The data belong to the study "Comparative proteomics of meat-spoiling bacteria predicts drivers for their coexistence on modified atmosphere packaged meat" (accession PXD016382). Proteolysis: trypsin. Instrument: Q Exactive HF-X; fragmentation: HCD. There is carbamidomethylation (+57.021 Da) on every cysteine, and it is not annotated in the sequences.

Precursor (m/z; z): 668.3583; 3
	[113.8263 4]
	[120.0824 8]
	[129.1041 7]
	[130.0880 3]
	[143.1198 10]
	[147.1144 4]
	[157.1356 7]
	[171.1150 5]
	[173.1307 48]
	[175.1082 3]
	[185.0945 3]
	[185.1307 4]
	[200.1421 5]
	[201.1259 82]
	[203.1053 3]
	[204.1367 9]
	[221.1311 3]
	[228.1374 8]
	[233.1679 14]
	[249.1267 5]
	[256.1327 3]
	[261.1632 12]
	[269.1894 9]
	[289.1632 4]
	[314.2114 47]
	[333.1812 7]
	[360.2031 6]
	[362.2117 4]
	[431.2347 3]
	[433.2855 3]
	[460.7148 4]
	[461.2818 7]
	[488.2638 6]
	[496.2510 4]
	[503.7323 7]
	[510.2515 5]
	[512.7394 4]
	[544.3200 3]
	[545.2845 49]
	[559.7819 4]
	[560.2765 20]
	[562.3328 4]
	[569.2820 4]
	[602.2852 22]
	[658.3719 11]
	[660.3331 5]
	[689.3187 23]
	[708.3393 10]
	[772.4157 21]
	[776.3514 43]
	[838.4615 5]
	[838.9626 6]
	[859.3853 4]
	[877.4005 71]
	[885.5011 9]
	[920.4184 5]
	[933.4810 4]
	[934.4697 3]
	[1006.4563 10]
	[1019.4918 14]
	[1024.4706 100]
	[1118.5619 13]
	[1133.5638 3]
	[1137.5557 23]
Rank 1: AIEEHQPDVVLNIGQAGGR
Assignment confidence: almost certain
Close rivals: none found
Monoisotopic mass: 2002.0232 Da | Mass error: +14.9 ppm | Matched intensity: 20% | Cleavages seen: 11 of 18 | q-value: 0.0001 | Source protein: Pyrrolidone-carboxylate peptidase (pcp, A0AAW9JSJ0) | Precursor neutral mass: 2002.053 Da | Residues whose order the peaks leave open: A1-I2, E3-Q6, P7-D8, G17-R19
Fragment matches: y3 289.1632, y4 360.2031, y5 488.2638, y6 545.2845, y7 658.3719, y8 772.4157, y9 885.5011, b2 185.1307, b6 708.3393, b8 920.4184, b8++ 460.7148, b9 1019.4918, b9++ 510.2515, b10 1118.5619, b10++ 559.7819, a2 157.1356